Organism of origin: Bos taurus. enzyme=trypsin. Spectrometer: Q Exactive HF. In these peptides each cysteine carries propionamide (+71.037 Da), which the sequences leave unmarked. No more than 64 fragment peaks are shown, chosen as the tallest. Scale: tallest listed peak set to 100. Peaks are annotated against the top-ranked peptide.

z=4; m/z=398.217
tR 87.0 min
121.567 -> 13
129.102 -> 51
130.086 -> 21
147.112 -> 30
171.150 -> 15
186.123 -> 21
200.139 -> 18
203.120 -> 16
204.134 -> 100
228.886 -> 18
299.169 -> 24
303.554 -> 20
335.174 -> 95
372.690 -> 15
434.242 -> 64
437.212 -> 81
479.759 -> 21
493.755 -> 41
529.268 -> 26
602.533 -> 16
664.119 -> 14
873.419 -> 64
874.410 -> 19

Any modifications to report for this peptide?
No.

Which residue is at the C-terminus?
Lysine [K].

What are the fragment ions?
147.112 [y1 +K]; 204.134 [y2 +G]; 335.174 [y3 +M]; 434.242 [y4 +V]; 372.690 [b6^2+]; 873.419 [b7 +E]; 437.212 [b7^2+]; 493.755 [b8^2+ +L]; 529.268 [b9^2+ +A]; 129.102 [y1-H2O]; 130.086 [y1-NH3]; 186.123 [y2-H2O]; 200.139 [a2]

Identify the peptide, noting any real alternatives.
NLHHELELAVVMGK
ID confidence: high